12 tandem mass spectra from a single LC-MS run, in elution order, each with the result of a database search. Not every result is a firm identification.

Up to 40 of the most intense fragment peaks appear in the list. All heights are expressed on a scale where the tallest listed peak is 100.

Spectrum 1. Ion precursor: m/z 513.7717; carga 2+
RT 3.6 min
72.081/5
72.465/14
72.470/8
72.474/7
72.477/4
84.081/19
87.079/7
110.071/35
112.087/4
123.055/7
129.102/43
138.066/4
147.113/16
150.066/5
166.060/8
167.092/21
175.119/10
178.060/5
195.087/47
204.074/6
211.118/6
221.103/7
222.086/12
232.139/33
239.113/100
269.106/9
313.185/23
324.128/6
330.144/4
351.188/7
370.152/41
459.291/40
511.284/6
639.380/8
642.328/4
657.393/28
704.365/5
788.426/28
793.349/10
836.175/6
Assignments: none
First choice: no reliable match

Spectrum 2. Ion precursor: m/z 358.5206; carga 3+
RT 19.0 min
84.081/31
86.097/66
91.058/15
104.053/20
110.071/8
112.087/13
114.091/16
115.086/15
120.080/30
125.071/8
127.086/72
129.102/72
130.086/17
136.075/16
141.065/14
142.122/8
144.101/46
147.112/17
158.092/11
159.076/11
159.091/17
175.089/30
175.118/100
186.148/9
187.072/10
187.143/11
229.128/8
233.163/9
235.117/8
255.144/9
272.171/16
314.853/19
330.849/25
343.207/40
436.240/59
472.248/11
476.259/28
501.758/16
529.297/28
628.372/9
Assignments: y1 at 175.12, y6 2+ at 343.21, y8 2+ at 436.24, y9 2+ at 501.76, y1-NH3 at 158.09, a2 at 175.09, imm(L/I) at 86.10, imm(M) at 104.05, imm(R-NH3) at 112.09
First choice: AMADRPSLGR
Match probability: 75%

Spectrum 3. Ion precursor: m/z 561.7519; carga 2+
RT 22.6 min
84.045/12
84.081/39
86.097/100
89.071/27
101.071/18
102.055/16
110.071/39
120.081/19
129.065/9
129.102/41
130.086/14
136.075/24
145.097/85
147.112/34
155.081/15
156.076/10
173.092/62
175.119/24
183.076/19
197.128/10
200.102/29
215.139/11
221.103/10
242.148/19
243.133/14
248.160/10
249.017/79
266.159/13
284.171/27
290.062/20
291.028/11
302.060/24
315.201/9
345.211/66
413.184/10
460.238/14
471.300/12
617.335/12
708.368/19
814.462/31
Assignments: none
First choice: no reliable match

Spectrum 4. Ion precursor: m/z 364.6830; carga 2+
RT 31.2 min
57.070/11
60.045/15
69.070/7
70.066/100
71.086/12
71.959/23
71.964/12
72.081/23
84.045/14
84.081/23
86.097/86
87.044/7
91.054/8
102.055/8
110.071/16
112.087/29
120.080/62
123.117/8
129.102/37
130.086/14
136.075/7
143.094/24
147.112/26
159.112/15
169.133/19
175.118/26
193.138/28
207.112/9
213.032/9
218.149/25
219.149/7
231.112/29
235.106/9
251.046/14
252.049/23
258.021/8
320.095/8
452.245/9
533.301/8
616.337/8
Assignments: none
First choice: no peptide assigned

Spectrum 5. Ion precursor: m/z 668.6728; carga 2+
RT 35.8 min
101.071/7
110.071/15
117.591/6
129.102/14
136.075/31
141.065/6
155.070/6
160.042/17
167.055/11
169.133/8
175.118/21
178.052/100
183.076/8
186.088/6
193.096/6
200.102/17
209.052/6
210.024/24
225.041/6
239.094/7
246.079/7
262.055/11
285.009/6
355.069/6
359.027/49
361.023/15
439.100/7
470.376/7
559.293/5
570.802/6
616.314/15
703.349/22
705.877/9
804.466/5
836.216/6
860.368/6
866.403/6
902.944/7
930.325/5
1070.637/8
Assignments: none
First choice: not identified

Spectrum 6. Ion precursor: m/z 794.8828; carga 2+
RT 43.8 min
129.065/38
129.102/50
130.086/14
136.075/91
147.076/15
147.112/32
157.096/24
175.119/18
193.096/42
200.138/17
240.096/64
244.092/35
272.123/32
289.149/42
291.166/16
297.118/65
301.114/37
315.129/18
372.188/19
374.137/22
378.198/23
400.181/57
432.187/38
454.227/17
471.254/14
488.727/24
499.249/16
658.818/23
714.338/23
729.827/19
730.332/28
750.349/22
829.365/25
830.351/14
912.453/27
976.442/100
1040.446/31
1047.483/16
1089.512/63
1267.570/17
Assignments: none
First choice: unidentified

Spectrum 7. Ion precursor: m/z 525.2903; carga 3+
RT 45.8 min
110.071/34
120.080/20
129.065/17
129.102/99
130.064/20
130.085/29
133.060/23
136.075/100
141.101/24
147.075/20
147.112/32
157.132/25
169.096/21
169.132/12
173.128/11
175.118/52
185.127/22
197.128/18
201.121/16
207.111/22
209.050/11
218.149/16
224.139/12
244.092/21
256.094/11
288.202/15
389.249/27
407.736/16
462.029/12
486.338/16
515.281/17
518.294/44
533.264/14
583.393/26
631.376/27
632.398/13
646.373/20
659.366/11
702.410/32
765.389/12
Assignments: none
First choice: none found

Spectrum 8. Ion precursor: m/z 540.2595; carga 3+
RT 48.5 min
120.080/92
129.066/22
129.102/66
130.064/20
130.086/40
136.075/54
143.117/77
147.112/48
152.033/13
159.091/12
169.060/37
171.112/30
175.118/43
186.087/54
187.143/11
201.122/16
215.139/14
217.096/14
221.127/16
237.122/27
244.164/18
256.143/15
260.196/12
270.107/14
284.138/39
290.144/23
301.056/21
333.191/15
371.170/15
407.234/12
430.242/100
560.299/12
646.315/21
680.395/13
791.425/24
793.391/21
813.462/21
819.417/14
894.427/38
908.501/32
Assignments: none
First choice: not identified

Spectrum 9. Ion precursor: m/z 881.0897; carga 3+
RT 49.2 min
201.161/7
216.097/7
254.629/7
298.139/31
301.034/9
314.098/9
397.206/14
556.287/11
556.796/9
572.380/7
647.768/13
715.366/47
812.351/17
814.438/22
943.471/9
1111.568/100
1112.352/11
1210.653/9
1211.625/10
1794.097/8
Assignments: none
First choice: not identified

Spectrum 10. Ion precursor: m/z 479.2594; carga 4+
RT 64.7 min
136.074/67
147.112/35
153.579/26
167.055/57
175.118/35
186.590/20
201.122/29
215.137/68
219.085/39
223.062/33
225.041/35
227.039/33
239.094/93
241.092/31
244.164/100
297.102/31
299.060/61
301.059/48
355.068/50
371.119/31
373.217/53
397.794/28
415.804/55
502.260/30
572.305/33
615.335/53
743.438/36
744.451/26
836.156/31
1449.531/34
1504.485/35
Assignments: y1 at 175.12, y3 at 373.22, y4 at 502.26, y6 at 743.44, b5 at 572.31
First choice: NDKITLDEIEKLEPTR
Match probability: 90%
Precursor mass error: -1.1 ppm | Cleavages seen: 5 of 15

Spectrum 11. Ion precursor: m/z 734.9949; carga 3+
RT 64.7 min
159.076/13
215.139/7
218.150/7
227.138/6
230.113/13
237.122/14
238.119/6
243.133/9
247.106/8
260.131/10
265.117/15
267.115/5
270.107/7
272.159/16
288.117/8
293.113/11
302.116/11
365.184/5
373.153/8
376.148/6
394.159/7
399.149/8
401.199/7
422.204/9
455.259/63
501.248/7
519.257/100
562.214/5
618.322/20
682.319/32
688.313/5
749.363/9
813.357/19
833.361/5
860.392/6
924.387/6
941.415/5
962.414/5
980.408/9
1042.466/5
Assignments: none
First choice: unassigned

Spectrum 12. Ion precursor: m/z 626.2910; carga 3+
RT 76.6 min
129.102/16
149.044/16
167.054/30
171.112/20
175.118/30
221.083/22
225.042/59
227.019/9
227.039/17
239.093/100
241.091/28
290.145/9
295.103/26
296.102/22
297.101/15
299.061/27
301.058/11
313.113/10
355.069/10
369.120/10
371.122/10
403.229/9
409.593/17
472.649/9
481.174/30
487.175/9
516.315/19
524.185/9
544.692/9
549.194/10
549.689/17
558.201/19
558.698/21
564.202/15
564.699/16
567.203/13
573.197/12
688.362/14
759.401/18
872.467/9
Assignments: none
First choice: no confident match

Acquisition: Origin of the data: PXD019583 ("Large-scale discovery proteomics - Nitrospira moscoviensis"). Derived from Nitrospira moscoviensis. Sample conditions: run type: fraction series; strain: M-1; genome: NZ_CP011801.1; material: cells; medium: NOB mineral salts medium with nitrite; setting: membrane bioreactor, steady state; extract: soluble protein fraction, high pH reversed-phase fractionated; fraction: high pH fraction 3. Digestion protease: trypsin. Mass spectrometer: Q Exactive.